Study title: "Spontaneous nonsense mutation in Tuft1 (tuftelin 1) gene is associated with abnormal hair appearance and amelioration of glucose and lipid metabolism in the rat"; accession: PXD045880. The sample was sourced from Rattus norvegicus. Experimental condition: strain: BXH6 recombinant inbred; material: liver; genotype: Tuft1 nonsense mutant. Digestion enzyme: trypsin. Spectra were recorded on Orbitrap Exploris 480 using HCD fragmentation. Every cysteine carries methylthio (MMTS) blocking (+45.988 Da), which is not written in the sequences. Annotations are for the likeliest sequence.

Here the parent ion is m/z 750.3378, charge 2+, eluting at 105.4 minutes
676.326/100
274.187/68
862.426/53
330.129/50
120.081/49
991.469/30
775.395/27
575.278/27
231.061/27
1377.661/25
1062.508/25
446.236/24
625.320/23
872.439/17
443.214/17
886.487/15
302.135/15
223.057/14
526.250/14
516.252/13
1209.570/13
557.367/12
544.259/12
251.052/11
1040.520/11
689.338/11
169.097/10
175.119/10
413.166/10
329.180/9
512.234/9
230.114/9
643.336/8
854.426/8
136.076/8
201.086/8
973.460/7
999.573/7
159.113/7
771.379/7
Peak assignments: 223.057 a2 | 251.052 b2 | 557.367 y5 | 625.320 y11++ | 886.487 y8 | 999.573 y9
Suggested sequence: TCCTLDDVPLISK (very likely, 90%)
Elemental formula: C61H106N14O21S4
Mass error: +4.7 ppm
Intensity explained: 10%
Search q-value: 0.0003
Protein match: Transmembrane protein 150A (Tmem150a, Q9QZE9)
Location: 56-68
Protein's organism: Rattus norvegicus
Observed mass: 1498.661 Da